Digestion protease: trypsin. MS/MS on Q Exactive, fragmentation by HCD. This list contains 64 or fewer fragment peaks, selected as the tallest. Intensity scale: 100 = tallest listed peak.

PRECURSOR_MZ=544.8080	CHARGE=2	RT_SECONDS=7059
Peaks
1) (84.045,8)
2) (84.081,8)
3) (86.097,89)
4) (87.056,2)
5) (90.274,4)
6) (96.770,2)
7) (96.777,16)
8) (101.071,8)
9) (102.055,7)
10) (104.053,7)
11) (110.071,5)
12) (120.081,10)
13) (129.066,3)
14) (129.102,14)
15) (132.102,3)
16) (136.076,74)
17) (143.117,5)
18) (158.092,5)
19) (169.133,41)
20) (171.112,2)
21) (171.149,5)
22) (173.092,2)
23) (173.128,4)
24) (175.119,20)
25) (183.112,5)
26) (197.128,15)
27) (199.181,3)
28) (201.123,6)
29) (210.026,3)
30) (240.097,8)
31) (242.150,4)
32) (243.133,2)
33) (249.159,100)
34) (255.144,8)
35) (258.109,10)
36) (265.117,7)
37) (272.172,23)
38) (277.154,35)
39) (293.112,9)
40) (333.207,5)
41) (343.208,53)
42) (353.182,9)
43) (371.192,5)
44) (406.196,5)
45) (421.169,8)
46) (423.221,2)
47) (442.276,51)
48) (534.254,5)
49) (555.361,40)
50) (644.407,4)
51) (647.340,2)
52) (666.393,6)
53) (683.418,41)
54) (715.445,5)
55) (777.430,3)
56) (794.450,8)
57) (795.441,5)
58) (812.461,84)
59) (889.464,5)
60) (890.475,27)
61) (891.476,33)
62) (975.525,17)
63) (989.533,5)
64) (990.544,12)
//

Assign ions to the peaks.
84.045 = Imm-E-H2O | 86.097 = Imm-L/I | 101.071 = Imm-Q | 102.055 = Imm-E | 136.076 = Imm-Y | 143.117 = internal VA-CO | 158.092 = y1-NH3 | 171.112 = internal VA | 175.119 = y1 | 240.097 = internal EQ-H2O | 242.150 = internal QL | 249.159 = a2 | 255.144 = y2-NH3 | 258.109 = internal EQ | 265.117 = internal YE-CO | 272.172 = y2 | 277.154 = b2 | 293.112 = internal YE | 343.208 = y3 | 353.182 = internal EQL-H2O | 371.192 = internal EQL | 406.196 = b3 | 421.169 = internal YEQ | 442.276 = y4 | 534.254 = b4 | 555.361 = y5 | 647.340 = b5 | 666.393 = y6-NH3 | 683.418 = y6 | 794.450 = y7-H2O | 795.441 = y7-NH3 | 812.461 = y7 | 975.525 = y8

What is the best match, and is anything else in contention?
LYEQLVAPR
Estimated confidence: confident, 99%

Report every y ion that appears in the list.
y1, y2, y3, y4, y5, y6, y7 and y8.